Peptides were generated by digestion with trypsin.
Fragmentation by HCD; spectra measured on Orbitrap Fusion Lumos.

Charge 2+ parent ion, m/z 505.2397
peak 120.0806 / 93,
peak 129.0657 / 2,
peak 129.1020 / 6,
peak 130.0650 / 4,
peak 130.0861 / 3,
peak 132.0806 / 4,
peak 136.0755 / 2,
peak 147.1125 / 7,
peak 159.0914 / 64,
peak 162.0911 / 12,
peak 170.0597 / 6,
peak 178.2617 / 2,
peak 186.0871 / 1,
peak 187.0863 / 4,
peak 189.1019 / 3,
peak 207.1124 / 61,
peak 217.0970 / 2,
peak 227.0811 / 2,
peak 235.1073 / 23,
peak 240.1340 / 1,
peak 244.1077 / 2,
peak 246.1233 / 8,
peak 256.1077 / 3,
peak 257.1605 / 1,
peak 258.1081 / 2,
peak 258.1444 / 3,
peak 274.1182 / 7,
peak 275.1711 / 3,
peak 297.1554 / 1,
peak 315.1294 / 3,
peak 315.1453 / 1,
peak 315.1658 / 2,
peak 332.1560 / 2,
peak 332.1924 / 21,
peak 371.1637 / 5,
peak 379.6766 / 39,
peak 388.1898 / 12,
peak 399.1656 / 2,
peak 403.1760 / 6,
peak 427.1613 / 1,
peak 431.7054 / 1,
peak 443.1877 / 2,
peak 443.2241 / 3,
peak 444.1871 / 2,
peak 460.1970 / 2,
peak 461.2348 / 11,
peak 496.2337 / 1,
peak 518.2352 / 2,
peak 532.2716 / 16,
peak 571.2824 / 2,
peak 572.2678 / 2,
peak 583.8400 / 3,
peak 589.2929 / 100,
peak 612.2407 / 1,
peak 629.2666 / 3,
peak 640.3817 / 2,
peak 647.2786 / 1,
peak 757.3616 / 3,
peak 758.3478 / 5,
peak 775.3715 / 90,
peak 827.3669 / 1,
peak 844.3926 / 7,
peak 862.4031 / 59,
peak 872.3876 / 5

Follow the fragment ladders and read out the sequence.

Precursor m/z = 505.2397, charge = 2+, neutral mass = 1008.465 Da.

Here is the y series, read from the C-terminus and starting from water plus a proton (19.018):
y1 147.1125: +128.0947 = K
y2 275.1711: +128.0586 = Q
y3 332.1924: +57.0213 = G
y4 461.2348: +129.0424 = E
y5 532.2716: +71.0368 = A
y6 589.2929: +57.0213 = G
y7 775.3715: +186.0786 = W
y8 862.4031: +87.0316 = S
End of the y ladder to MH+: 147.07 = F

For the matched peptide, FSWGAEGQK, the calculated mass is 1008.466 Da.

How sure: very strong, 99%
Annotation:
y1+ +K: 147.11
y2+ +Q: 275.17
y3+ +G: 332.19
y4+ +E: 461.23
y5+ +A: 532.27
y6+ +G: 589.29
y7+ +W: 775.37
y7++: 388.19
y8+ +S: 862.40
y8++: 431.71
b2+ +FS: 235.11
y1-H2O+: 129.10
y1-NH3+: 130.09
y2-H2O+: 257.16
y2-NH3+: 258.14
y3-NH3+: 315.17
y4-H2O+: 443.22
y6-H2O+: 571.28
y6-NH3+: 572.27
y7-H2O+: 757.36
y7-NH3+: 758.35
y7-NH3++: 379.68
y8-H2O+: 844.39
b2-H2O+: 217.10
b3-H2O+: 403.18
b4-H2O+: 460.20
a2+: 207.11
precursor-H2O++: 496.23
internal GA: 129.07
internal GQ: 186.09
internal WG: 244.11
internal SW-CO: 246.12
internal SW-H2O: 256.11
internal GAE: 258.11
internal SW: 274.12
internal EGQ: 315.13
internal WGA: 315.15
internal WGAE: 444.19
imm F: 120.08
imm W: 159.09